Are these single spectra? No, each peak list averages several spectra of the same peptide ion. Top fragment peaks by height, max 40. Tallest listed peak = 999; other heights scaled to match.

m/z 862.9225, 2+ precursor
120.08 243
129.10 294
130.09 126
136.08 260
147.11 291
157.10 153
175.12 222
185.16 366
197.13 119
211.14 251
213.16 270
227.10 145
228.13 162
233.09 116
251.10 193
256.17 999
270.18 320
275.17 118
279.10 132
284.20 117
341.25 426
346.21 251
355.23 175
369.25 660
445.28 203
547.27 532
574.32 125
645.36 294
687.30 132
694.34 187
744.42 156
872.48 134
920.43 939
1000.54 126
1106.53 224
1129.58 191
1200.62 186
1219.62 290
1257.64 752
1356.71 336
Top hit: GAVN(+0.98)YLSVPEFPTDSK
Match confidence: high, 90%
Lower-ranked matches: n/a
Modifications: deamidation on N4 | Matched intensity: 33% | Cleavages seen: 7 of 15
Assignments:
120.08  F immonium
129.10  y1-H2O
130.09  y1-NH3
136.08  Y immonium
147.11  y1
228.13  b3
547.27  y5
687.30  internal-PEFPTD
694.34  y6
920.43  y8
1106.53  y10
1219.62  y11

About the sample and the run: The sample is from Escherichia coli. Fragmentation | HCD.